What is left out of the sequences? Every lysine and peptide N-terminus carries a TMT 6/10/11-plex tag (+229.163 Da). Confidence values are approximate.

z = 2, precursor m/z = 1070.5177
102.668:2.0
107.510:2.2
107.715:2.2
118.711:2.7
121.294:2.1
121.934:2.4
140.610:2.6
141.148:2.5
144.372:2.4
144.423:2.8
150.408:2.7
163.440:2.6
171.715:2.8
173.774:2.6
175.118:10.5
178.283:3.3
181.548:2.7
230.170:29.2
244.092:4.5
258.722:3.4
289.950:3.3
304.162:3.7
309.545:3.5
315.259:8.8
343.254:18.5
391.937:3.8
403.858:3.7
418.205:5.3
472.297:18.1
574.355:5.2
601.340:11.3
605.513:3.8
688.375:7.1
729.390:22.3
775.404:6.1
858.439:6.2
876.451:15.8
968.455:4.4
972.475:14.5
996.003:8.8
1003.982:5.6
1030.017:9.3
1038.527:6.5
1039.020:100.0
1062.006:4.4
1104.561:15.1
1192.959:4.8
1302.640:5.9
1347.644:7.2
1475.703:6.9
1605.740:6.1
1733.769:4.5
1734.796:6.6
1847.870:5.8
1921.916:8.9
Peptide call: LEESSTIDQDQTLM(ox)ER
Chance of being right: 99%
Mods: oxidation on M14
Chemical formula: C84[13C]4H147N22[15N]O36S
Calculated monoisotopic mass: 2139.0204 Da
Mass error: +0.2 ppm
Intensity explained: 45%
Cleavages seen: 11 of 15
Observed mass: 2139.021 Da
Explained peaks: y1 (175.118), intact tag (230.170), y2 (304.162), a1 (315.259), b1 (343.254), b2 (472.297), b3 (601.340), b4 (688.375), y6-64 (729.390), b5 (775.404), b6-18 (858.439), b6 (876.451), y8-64 (972.475), prec-17^2+ (1062.006), b8 (1104.561), b10 (1347.644), b11 (1475.703)

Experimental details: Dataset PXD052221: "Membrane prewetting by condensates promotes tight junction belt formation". The sample comes from Canis lupus familiaris. Digestion was done with trypsin. Run on Orbitrap Fusion Lumos.